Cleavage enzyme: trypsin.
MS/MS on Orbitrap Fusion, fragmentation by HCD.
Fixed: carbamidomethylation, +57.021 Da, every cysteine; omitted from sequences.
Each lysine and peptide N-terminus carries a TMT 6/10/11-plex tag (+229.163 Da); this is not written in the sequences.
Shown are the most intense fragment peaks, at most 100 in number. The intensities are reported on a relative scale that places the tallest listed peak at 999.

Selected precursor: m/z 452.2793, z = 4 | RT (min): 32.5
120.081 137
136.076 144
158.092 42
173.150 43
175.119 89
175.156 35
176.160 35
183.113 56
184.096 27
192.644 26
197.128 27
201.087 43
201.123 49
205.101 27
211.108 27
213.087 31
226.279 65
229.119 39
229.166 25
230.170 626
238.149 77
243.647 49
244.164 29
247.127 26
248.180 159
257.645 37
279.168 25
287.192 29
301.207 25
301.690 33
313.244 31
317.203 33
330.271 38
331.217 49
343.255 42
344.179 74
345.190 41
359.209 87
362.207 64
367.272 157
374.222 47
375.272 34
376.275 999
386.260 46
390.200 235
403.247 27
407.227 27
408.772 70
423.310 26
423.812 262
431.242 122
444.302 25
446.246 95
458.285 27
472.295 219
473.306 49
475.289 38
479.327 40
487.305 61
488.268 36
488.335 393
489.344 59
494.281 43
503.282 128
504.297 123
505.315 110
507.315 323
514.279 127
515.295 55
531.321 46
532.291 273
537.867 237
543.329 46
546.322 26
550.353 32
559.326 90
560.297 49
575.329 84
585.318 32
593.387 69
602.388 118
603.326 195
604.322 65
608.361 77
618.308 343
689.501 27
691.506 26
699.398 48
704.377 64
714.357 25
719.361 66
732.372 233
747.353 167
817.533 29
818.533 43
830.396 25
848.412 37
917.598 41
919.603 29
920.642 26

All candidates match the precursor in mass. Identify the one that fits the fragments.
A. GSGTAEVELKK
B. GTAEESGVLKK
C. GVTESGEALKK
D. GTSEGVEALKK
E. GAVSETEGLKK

Option A: GSGTAEVELKK.

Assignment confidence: 99%
Marked peaks: 376.275 = y1, 367.272 = y2^2+, 423.812 = y3^2+, 488.335 = y4^2+, 537.867 = y5^2+, 602.388 = y6^2+, 507.315 = y10^3+, 287.192 = b1, 374.222 = b2, 431.242 = b3, 532.291 = b4, 603.326 = b5, 732.372 = b6, 479.327 = y4-H2O^2+, 593.387 = y6-H2O^2+, 514.279 = b4-H2O, 585.318 = b5-H2O, 714.357 = b6-H2O, 403.247 = a3, 504.297 = a4, 704.377 = a6, 201.087 = int. AE, 201.123 = int. EV-CO, 211.108 = int. EV-H2O, 229.119 = int. EV, 230.170 = intact tag